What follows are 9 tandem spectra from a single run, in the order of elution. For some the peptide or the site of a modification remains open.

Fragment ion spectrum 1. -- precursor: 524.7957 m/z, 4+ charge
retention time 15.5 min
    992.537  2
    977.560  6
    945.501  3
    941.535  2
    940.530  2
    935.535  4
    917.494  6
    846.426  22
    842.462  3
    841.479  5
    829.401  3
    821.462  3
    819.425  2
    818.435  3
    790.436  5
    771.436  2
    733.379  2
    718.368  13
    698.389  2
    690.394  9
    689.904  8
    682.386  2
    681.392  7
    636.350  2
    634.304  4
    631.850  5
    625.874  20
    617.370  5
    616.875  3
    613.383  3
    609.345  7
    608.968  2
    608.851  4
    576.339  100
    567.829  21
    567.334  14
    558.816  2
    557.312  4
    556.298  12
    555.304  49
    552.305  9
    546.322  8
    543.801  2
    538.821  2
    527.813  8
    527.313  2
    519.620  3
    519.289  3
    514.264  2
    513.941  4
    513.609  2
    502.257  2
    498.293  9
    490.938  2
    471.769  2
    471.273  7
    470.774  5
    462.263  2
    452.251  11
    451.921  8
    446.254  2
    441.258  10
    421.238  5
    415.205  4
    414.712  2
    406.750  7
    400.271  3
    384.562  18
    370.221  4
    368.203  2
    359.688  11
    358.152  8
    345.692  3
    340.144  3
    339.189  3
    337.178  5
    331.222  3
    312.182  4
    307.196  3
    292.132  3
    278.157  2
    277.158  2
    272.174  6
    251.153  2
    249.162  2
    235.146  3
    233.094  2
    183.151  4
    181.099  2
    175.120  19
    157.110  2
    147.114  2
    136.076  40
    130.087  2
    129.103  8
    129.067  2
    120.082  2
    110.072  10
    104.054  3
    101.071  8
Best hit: RVGGANYQVPIEVRPERR, probability 99%
Formula: C90H150N32O26 | Mass error: +6.6 ppm | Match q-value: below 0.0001 | Neutral mass: 2095.154 Da
Ion assignments: y1 175.12; y2 331.22; y6++ 406.75; y7 941.54; y7++ 471.27; y8++ 527.81; y9++ 576.34; y9+++ 384.56; y10++ 625.87; y11++ 689.90; y12++ 771.44; b4 370.22; b5 441.26; b6 555.30; b6++ 278.16; b7 718.37; b7++ 359.69; b8 846.43; b9 945.50; y1-H2O 157.11; y7-H2O++ 462.26; y9-H2O++ 567.33; y9-NH3++ 567.83; y10-H2O++ 616.88; y11-NH3++ 681.39; b2-NH3++ 120.08; b8-NH3 829.40; b8-H2O++ 414.71; b8-NH3++ 415.21; a8 818.44; int(GA) 129.07; int(YQ) 292.13; Imm-Q 101.07; Imm-Y 136.08
Probably co-isolated: GYHLYVGGNGGVKPR [z=3] - y2 272.17; b3 358.15; y3 400.27; y6 613.38; b5 634.30

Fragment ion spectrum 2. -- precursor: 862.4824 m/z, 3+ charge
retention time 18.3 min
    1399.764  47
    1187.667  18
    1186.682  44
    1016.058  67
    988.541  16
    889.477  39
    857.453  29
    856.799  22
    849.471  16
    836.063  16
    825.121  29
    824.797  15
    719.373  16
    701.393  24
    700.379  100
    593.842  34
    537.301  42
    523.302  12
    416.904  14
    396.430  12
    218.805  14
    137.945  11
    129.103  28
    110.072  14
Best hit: IGQGAKPGIGGHLPGEKVGLEVSQTR, probability 60%
Neutral mass: 2584.425 Da
Ion assignments: y6 719.37; y8 889.48; y9 988.54; y13 1399.76; y13++ 700.38; y20++ 1016.06; b12++ 537.30; b13 1186.68; b13++ 593.84; precursor-NH3+++ 856.80; Imm-H 110.07

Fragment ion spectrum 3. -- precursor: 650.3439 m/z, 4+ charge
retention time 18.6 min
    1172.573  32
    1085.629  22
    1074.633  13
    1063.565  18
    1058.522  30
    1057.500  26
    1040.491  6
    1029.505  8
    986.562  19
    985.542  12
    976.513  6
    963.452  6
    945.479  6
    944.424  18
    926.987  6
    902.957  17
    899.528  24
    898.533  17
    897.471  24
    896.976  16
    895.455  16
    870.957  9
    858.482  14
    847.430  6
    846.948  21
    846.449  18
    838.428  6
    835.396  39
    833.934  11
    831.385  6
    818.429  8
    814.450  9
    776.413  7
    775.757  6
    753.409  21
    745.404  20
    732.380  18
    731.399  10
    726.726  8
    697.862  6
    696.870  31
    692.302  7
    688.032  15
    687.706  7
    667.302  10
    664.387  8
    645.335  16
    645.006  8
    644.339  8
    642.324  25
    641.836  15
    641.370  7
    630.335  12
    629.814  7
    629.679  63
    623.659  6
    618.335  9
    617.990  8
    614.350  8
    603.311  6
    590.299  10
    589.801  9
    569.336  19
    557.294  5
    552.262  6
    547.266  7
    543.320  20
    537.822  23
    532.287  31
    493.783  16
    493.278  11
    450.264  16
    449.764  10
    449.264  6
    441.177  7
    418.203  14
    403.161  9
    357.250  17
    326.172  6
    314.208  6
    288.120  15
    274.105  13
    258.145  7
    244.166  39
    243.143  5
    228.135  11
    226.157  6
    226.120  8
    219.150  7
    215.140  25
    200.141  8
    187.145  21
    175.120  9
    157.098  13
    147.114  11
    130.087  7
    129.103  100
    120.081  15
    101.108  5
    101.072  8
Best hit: DGTFVQVGKPHEIVKQPADDYVR, probability 90%
Formula: C116H180N32O36 | Mass error: +8.7 ppm | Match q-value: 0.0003 | Neutral mass: 2597.346 Da
Ion assignments: y1 175.12; y5 667.30; y7 835.40; y7++ 418.20; y8 963.45; y14++ 833.93; y16+++ 617.99; y19+++ 726.73; y20+++ 775.76; b3 274.11; y13-H2O++ 776.41; b4-H2O 403.16; b14-H2O++ 745.40; Imm-Q 101.07; Imm-K 101.11; Imm-F 120.08

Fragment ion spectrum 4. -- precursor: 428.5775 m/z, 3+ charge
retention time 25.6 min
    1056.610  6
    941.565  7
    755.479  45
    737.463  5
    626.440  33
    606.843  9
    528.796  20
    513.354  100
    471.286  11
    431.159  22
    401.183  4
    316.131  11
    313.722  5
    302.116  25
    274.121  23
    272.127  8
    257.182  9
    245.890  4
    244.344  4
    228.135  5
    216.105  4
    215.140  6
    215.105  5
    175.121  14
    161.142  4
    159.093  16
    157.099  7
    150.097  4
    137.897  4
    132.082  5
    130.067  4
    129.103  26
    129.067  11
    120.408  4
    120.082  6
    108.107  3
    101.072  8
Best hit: AGVDWEIPLKR, probability 99%
Formula: C59H94N16O16 | Mass error: +5.7 ppm | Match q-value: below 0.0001 | Neutral mass: 1282.711 Da
Ion assignments: y1 175.12; y4 513.35; y4++ 257.18; y5 626.44; y5++ 313.72; y6 755.48; y7 941.57; y7++ 471.29; y8 1056.61; y8++ 528.80; y10++ 606.84; b2 129.07; b3 228.14; y6-H2O 737.46; a2 101.07; int(GV-CO) 129.10; int(GV) 157.10; int(VD) 215.11; int(GVD) 272.13; int(DW-CO) 274.12; int(DW) 302.12; int(WE) 316.13; int(VDW) 401.18; int(DWE) 431.16; Imm-W 159.09

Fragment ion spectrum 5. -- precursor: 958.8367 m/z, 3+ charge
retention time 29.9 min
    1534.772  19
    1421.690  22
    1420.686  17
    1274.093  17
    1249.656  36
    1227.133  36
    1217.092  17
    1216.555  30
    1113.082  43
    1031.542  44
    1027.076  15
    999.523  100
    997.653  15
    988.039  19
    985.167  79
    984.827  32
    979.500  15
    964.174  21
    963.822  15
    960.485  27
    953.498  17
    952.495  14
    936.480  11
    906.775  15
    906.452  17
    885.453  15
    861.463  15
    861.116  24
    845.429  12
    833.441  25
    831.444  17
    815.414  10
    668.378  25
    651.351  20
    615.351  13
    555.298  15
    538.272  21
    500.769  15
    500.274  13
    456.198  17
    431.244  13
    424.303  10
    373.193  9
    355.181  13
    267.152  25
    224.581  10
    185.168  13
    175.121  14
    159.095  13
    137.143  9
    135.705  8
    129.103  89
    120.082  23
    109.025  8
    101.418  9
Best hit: FFKDLYSAGALKLGSNYPGETALGAQR, probability 90%
Formula: C131H200N34O39 | Mass error: +5.9 ppm | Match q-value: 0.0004 | Neutral mass: 2873.488 Da
Ion assignments: y1 175.12; y4 431.24; y6 615.35; y10 999.52; y10++ 500.27; y14 1420.69; y16++ 831.44; b4 538.27; b5 651.35; y9-NH3 885.45; a2 267.15; Imm-F 120.08; y14 isotope 1421.69

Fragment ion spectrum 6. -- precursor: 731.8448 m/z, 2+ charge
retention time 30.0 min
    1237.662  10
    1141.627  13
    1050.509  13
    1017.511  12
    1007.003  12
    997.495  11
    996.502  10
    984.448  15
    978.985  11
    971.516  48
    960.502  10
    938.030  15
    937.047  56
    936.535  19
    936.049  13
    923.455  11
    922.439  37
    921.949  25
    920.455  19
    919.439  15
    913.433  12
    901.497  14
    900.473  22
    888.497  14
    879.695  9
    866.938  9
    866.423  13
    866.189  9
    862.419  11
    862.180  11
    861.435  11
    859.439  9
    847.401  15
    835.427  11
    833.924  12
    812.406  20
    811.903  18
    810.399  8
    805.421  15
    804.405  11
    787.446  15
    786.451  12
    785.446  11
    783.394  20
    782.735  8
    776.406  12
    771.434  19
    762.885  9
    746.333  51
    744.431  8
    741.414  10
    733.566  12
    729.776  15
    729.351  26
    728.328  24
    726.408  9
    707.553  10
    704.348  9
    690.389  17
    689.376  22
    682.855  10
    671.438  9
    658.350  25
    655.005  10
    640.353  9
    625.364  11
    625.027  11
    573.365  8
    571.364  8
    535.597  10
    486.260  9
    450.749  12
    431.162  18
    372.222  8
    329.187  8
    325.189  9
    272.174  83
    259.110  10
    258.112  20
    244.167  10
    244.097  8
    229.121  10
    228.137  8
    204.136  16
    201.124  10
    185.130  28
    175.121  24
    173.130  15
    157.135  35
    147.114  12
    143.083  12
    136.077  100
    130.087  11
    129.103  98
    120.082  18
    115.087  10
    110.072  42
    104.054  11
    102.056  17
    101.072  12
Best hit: [Gln->pyro-Glu]-QFGDLDDPTSTVGK, probability 90%
Formula: C63H95N15O25 | Mass error: +8.7 ppm | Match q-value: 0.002 | Neutral mass: 1461.675 Da
Ion assignments: y1 147.11; y2 204.14; y7 689.38; y8 804.41; y9 919.44; b2 259.11; b4 431.16; y1-H2O 129.10; y1-NH3 130.09; Imm-Q 101.07; Imm-F 120.08

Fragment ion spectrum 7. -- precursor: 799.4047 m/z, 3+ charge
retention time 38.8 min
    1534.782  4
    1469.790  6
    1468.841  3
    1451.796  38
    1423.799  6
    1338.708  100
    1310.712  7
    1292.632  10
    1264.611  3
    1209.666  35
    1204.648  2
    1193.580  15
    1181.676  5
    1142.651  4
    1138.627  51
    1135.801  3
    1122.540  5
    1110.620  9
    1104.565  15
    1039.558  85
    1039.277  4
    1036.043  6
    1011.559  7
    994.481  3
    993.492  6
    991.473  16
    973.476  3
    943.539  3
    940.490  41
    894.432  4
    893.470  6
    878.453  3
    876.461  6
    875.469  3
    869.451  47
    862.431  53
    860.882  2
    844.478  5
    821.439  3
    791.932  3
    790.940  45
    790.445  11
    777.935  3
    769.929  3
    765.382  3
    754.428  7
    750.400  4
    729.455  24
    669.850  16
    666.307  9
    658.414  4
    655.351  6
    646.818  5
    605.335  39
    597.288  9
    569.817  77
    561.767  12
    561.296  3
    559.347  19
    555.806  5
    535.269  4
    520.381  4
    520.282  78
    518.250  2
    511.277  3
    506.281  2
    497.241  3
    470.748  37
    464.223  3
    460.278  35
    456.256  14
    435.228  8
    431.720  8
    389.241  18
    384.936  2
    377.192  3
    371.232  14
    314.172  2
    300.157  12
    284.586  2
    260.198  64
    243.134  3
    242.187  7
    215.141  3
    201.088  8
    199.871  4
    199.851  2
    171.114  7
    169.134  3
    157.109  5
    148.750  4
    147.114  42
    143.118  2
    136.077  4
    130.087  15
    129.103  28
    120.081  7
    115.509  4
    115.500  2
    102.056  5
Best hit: GYRPLYAGDEAVLEPVMAAMSR, probability 90%
Formula: C105H166N28O32S2 | Mass error: +10.8 ppm | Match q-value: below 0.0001 | Neutral mass: 2395.192 Da
Ion assignments: y4 464.22; y5 535.27; y6 666.31; y7 765.38; y8 862.43; y8++ 431.72; y9 991.47; y10 1104.57; b3 377.19; b6 750.40; b7 821.44; b8 878.45; b9 993.49; b9++ 497.24; b10 1122.54; b10++ 561.77; b11 1193.58; b11++ 597.29; b12 1292.63; b12++ 646.82; b14 1534.78; y1-H2O 157.11; y5-NH3 518.25; y9-H2O 973.48; Imm-E 102.06; Imm-Y 136.08
Probably co-isolated: RGIEQAVDAVVAELK [z=2] - y1 147.11; y2 260.20; y3 389.24; b4 456.26; y4 460.28; y5 559.35; y6 658.41; y7 729.46; b7 754.43; y8 844.48; b8 869.45; b9 940.49; b10 1039.56; b11 1138.63; y11 1142.65; b12 1209.67; b13 1338.71; b14 1451.80

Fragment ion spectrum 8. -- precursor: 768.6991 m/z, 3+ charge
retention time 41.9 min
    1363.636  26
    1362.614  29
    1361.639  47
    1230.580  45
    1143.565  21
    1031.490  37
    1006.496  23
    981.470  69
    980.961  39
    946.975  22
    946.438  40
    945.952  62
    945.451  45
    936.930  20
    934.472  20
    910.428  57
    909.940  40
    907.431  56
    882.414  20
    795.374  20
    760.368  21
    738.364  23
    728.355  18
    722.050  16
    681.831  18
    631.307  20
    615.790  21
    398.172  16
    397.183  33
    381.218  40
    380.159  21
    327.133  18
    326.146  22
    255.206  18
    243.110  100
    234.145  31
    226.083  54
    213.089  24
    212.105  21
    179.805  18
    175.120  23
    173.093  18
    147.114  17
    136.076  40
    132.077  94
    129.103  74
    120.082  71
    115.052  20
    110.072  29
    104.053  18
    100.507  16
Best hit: NQTAAGTADIMSHVFESYFSK, probability 99%
Formula: C101H150N26O34S | Mass error: +9.8 ppm | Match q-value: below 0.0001 | Neutral mass: 2303.075 Da
Ion assignments: y1 147.11; y2 234.15; y3 381.22; y5 631.31; y6 760.37; y7 907.43; y8 1006.50; y9 1143.57; y10 1230.58; y10++ 615.79; y11 1361.64; y13++ 795.37; y16++ 909.94; y17++ 945.45; y18++ 980.96; y19++ 1031.49; b2 243.11; y1-H2O 129.10; y17-NH3++ 936.93; b2-NH3 226.08; b3-H2O 326.15; b3-NH3 327.13; b4-H2O 397.18; b4-NH3 398.17; int(TA) 173.09; Imm-M 104.05; Imm-H 110.07; Imm-F 120.08; Imm-Y 136.08; y17++ isotope 945.95; y18++ isotope 981.47

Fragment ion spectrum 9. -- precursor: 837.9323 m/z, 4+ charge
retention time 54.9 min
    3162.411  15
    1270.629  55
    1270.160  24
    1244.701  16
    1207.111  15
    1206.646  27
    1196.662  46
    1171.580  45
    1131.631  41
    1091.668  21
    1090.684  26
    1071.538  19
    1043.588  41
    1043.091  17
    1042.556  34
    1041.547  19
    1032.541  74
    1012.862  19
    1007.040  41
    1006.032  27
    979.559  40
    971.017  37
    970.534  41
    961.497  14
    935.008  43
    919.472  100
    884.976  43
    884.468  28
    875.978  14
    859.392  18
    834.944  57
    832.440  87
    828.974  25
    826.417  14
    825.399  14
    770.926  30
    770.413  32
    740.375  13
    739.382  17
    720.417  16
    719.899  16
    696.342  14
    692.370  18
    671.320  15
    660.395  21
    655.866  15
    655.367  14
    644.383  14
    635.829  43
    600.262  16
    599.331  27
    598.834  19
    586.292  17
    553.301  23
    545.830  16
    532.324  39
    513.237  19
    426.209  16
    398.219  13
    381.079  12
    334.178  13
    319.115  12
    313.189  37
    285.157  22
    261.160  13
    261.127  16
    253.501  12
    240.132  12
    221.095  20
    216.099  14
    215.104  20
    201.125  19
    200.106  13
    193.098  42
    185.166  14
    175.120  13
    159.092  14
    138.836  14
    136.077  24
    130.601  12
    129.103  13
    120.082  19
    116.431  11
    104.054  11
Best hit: VDVPAAWAGAAEEAAATVETELPAFIRDVHNK, probability 99%
Formula: C149H230N40O48 | Mass error: +6.4 ppm | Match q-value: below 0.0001 | Neutral mass: 3347.700 Da
Ion assignments: y2 261.16; y3 398.22; y10 1196.66; y10++ 598.83; y11++ 655.37; y12++ 719.90; y13++ 770.41; y14++ 834.94; y15++ 884.47; y16++ 935.01; y17++ 970.53; y18++ 1006.03; y19++ 1041.55; y24++ 1270.16; b2 215.10; b6 553.30; b7 739.38; y1-H2O 129.10; y14-NH3++ 826.42; y15-NH3++ 875.98; y17-H2O++ 961.50; y19-H2O++ 1032.54; Imm-F 120.08; Imm-W 159.09; y10++ isotope 599.33; y11++ isotope 655.87; y15++ isotope 884.98
Probably co-isolated: QALPFLEGAEDVLVLSGDQPLFR [z=3] - y1 175.12; b2 200.11; b3 313.19; y4 532.32; y7 832.44; y8 919.47; y11 1244.70

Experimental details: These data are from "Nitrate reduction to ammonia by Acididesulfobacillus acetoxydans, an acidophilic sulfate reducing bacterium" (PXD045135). Species sampled: Acididesulfobacillus acetoxydans. Sample details: strain: DSM 29876; material: cells; medium: anoxic basal medium with glycerol and yeast extract; time: mid-exponential phase; treatment: nitrate as electron acceptor (20 mM nitrate). Protease used: trypsin. Which instrument and fragmentation? Orbitrap Exploris 480 and HCD.